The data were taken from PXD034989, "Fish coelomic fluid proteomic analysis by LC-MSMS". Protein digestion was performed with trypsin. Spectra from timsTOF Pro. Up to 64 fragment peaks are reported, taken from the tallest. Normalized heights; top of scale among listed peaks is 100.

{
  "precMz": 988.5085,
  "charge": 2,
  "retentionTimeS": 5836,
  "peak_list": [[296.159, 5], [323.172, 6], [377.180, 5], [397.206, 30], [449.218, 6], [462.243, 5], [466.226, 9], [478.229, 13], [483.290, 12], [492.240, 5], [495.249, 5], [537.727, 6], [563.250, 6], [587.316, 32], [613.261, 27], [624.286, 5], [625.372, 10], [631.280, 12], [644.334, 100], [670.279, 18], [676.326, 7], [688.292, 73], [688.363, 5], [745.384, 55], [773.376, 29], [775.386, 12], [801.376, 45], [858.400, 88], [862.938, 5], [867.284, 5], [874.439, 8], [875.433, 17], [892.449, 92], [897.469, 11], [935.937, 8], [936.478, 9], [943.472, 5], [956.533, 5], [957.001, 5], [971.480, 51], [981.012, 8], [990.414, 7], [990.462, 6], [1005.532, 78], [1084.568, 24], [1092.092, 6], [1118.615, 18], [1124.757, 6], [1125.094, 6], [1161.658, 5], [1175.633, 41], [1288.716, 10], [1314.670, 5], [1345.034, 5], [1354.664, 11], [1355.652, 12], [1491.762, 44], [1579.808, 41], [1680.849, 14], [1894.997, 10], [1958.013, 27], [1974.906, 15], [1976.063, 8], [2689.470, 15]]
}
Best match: [-17.0265]-QALTSM[+15.9949]GLGLLFTGPDLSR
Estimated probability: 99%
Modifications: cyclisation to pyroglutamate on the N-terminus and oxidation on M6 | Elemental formula: C87H142N22O28S | Calculated monoisotopic mass: 1975.0085 Da | Mass error: -3.0 ppm | Bond coverage: 12 of 18 | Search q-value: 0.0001 | Precursor neutral mass: 1975.002 Da | Order taken from the database: Q1-A2, S5-M6, P15-R19
Ion assignments: y5 (587.32); y6 (644.33); y7 (745.38); y8 (892.45); y9 (1005.53); y10 (1118.62); y11 (1175.63); y12 (1288.72); y15 (1579.81); y16 (1680.85); y17++ (897.47); b3 (296.16); b4 (397.21); b6 (631.28); b7 (688.29); b8 (801.38); b9 (858.40); b10 (971.48); b11 (1084.57); y8-H2O (874.44); y8-NH3 (875.43); b5-H2O (466.23); b6-H2O (613.26); b7-H2O (670.28); b13-H2O (1314.67)